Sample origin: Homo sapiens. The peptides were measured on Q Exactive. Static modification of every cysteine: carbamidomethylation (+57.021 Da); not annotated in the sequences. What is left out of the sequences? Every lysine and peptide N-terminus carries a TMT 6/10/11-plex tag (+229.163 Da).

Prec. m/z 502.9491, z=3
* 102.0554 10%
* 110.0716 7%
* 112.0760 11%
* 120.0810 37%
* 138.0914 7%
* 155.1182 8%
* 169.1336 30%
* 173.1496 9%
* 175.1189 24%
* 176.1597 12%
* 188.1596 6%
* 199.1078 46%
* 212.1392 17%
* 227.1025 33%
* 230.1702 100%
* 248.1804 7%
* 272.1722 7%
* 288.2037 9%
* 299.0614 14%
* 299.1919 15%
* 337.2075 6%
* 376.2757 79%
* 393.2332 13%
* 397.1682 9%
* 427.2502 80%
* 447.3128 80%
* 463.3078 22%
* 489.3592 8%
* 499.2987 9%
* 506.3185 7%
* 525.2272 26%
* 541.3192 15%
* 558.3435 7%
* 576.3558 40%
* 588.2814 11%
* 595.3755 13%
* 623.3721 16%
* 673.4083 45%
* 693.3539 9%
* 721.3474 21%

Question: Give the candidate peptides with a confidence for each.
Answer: S(ph)QPVLPEAK
Assignment confidence: high, 99%

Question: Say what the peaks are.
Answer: 376.28 (y1); 447.31 (y2); 576.36 (y3); 673.41 (y4); 337.21 (y4(2+)); 397.17 (b1); 525.23 (b2); 721.35 (b4); 558.34 (y3-H2O); 427.25 (b2-H3PO4); 623.37 (b4-H3PO4); 693.35 (a4); 199.11 (int PE-CO); 227.10 (int PE); 102.06 (E immonium); 230.17 (cleaved tag)

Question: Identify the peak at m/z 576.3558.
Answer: Ion: y3. m/z: 576.3558. Corresponds to the last 3 residues (EAK), charge 1+.

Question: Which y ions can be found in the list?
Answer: y1, y2, y3 and y4.